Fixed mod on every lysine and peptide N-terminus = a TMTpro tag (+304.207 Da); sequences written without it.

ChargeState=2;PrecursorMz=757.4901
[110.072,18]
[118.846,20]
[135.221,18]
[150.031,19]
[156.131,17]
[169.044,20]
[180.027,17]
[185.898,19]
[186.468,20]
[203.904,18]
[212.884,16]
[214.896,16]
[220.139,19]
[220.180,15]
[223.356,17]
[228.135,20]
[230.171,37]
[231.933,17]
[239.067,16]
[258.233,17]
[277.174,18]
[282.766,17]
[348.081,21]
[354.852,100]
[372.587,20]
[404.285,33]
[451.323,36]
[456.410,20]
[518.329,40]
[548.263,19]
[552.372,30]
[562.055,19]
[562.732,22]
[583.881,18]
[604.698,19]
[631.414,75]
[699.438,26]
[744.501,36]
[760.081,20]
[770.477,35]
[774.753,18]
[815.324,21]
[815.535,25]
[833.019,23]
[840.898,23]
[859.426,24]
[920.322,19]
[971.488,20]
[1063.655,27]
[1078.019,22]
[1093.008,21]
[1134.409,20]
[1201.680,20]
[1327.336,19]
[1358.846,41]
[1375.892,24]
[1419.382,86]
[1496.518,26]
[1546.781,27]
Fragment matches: 451.323: y1 | 552.372: y2 | 699.438: y3 | 770.477: y4 | 404.285: b1 | 518.329: b3 | 631.414: b4 | 744.501: b5 | 815.535: b6 | 1063.655: b8 | 228.135: internal-GGL
Top hit: VGGLLAFTK - 99%
PTMs: only the fixed ones; Monoisotopic mass: 1512.9525 Da; Share of listed intensity explained: 25%; Bonds covered: 7 of 8; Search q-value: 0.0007; Taxon: Mus musculus

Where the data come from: In terms of species, the sample is from Mus musculus. The study examines how protein solubility (the insoluble proteome) changes in mouse white adipose tissue with aging. Soluble and insoluble tissue fractions were labeled with 18-plex TMT, pooled into one mix, and analyzed as a series of basic pH reverse phase fractions. Conditions of this sample: run type: fraction series; material: white adipose tissue; fraction: basic pH reverse phase fraction 12. The digesting enzyme was trypsin. Note that the data were acquired on Q Exactive HF with HCD fragmentation.